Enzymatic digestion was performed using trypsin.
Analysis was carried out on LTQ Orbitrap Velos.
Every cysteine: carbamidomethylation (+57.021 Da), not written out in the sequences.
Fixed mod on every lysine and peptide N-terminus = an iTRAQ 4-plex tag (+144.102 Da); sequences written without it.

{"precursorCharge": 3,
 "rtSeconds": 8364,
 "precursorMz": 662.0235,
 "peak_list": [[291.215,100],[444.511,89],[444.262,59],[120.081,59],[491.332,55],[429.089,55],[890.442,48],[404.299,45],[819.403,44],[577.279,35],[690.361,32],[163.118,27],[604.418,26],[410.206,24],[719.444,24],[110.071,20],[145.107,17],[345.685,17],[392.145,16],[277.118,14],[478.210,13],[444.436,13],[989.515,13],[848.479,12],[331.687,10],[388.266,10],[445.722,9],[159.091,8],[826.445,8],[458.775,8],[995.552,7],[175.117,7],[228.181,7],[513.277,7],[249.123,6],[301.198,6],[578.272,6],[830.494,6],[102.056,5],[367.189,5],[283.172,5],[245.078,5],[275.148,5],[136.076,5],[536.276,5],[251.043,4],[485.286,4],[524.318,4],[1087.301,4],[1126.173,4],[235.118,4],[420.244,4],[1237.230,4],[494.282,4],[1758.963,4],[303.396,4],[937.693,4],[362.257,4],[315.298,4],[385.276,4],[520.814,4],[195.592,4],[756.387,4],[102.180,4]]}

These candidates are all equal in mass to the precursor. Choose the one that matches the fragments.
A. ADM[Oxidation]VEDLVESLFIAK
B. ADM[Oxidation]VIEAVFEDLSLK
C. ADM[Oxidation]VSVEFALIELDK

Candidate B. Per candidate, the matched b and y ions number 4 for A, 13 for B and 3 for C.

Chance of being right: 99%
Interpreted peaks: Imm-E (102.056), Imm-F (120.081), internal ED (245.078), internal FE-CO (249.123), internal FE (277.118), y1 (291.215), internal FED (392.145), y2 (404.299), b3 (478.210), y3 (491.332), b4-CH4SO (513.277), b4 (577.279), y4 (604.418), b5 (690.361), y5 (719.444), b6 (819.403), b7-CH4SO (826.445), y6 (848.479), b7 (890.442), b8 (989.515), y7 (995.552)